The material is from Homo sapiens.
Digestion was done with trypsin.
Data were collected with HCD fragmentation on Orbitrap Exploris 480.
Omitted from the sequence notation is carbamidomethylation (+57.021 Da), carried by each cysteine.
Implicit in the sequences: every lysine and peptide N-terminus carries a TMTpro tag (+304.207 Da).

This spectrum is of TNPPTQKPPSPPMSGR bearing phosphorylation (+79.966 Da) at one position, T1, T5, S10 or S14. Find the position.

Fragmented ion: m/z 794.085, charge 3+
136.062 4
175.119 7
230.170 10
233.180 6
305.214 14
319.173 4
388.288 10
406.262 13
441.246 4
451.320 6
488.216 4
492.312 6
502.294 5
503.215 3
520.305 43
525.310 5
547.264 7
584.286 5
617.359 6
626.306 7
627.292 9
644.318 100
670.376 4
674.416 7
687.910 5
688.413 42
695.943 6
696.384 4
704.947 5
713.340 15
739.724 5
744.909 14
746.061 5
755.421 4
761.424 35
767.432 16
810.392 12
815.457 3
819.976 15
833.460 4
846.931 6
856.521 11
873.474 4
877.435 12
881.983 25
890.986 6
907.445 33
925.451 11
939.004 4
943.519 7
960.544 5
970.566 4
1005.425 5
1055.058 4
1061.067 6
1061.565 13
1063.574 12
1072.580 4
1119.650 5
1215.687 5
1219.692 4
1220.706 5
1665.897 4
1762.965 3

The site is S10, that is, TNPPTQKPPS(ph)PPMSGR. For y3 at 319.173, y5 at 547.264 and y6 at 644.318, S10 gives a match and placement on S14 gives none. Modification at S10 explains b7++ at 688.413, b6 at 943.519 and y9 at 1005.425; modification at T5 does not. S10 fits b1 at 406.262, b2 at 520.305 and b7++ at 688.413; the alternative, T1, fails to.

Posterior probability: 0.99
Assigned peaks: y1 (175.119), tag ion (305.214), y3 (319.173), b1 (406.262), a2 (492.312), b2-H2O (502.294), y9++ (503.215), b2 (520.305), y5 (547.264), b3 (617.359), y6-H2O (626.306), y6-NH3 (627.292), y6 (644.318), y10-H3PO4++ (670.376), b7++ (688.413), y7-H3PO4 (713.340), precursor-H3PO4+++ (761.424), y8-H3PO4 (810.392), b5 (815.457), b10-H3PO4++ (819.976), y13-H3PO4++ (833.460), internal PPTQK (856.521), y14-H3PO4++ (881.983), y9-H3PO4 (907.445), y15-H3PO4++ (939.004), b6 (943.519), y9 (1005.425), y13-H3PO4 (1665.897), y14-H3PO4 (1762.965)